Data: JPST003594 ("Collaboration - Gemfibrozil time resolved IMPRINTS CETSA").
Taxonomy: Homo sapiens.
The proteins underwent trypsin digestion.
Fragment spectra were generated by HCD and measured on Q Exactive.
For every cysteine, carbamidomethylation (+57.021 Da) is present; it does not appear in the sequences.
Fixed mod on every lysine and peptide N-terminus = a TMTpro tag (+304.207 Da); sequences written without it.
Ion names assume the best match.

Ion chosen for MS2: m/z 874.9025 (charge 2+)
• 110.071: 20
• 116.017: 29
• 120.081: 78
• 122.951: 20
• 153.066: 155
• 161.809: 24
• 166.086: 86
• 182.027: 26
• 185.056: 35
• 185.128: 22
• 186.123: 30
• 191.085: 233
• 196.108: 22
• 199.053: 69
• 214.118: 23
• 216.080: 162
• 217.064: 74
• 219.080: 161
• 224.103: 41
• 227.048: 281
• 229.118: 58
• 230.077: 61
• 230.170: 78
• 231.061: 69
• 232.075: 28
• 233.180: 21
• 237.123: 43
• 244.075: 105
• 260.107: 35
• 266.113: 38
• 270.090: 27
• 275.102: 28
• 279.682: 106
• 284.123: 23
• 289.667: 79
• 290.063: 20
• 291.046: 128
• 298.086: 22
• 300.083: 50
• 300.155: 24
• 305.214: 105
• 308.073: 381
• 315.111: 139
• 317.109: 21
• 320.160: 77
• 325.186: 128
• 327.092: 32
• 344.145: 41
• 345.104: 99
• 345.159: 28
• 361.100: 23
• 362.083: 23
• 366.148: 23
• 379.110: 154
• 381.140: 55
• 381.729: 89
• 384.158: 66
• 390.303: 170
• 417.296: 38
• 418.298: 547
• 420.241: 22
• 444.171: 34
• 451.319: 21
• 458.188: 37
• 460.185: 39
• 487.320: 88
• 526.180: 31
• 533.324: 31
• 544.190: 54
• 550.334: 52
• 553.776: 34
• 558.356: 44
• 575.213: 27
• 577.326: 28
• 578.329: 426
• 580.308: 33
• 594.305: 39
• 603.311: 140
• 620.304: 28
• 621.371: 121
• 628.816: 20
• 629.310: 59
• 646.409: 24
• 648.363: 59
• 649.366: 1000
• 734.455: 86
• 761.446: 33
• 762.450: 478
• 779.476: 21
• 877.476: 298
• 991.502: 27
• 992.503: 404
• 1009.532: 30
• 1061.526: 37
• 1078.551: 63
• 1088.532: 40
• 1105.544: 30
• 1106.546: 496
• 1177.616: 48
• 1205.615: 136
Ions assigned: 166.086: y1, 237.123: y2, 384.158: y3, 544.190: y4, 418.298: b1, 578.329: b2, 649.366: b3, 762.450: b4, 877.476: b5, 992.503: b6, 1106.546: b7, 1205.615: b8, 320.160: y3-CH4SO, 366.148: y3-H2O, 526.180: y4-H2O, 1088.532: b7-H2O, 390.303: a1, 550.334: a2, 621.371: a3, 734.455: a4, 1078.551: a7, 1177.616: a8, 185.128: internal-AL, 186.123: internal-NV-CO, 191.085: internal-M(ox)A-CO, 214.118: internal-NV, 219.080: internal-M(ox)A, 229.118: internal-LD, 230.077: internal-DN, 231.061: internal-DD, 232.075: internal-CA, 260.107: internal-VC, 300.155: internal-ALD, 308.073: internal-CM(ox), 344.145: internal-LDD, 345.104: internal-DDN, 345.159: internal-CAL, 379.110: internal-CM(ox)A, 444.171: internal-DDNV, 458.188: internal-LDDN, 460.185: internal-CALD, 120.081: imm. F, 305.214: intact tag
Peptide: ICALDDNVCM(ox)AF
Chance of being right: 99%
Other candidates: -
Modified residues: oxidation on M10; Calculated monoisotopic mass: 1747.7904 Da; Precursor mass error: +0.0 ppm; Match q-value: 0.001; Peptide ends: one end was not made by the enzyme; Residues the ladder does not order: none